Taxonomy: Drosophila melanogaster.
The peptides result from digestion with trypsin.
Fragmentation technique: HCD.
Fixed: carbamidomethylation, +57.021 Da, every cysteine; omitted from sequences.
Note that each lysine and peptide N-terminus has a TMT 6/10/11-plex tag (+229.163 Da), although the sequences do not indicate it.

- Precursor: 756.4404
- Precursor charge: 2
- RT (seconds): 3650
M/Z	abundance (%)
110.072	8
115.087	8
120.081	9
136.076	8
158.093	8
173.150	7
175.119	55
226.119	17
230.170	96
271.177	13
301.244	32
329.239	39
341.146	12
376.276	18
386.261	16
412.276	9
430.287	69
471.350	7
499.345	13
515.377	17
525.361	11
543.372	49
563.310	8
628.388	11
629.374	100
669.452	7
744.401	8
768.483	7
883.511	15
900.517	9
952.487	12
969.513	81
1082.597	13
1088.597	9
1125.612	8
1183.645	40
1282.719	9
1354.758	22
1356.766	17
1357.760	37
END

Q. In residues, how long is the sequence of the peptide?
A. It contains 12 residues.

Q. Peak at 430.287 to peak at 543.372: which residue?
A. The gap equals 113.085 and corresponds to leucine or isoleucine (L/I), which has a residue mass of 113.084.

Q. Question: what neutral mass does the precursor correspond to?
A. 1510.866 Da, from (m/z − 1.00728) × 2.

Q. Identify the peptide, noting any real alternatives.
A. VTIPQDGQGVIR (0.99)

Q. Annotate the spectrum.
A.
629.374,y6
230.170,intact tag
969.513,y9
430.287,b2
175.119,y1
543.372,b3
1183.645,y11
329.239,b1
301.244,a1
515.377,a3
226.119,int. PQ
883.511,b6
271.177,y2-NH3
1082.597,y10
341.146,int. PQD
952.487,y9-NH3
525.361,b3-H2O
412.276,b2-H2O
158.093,y1-NH3
1125.612,b9
744.401,y7
768.483,b5

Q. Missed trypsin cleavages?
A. Count: 0.

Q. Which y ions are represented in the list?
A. y1, y6, y7, y9, y10 and y11.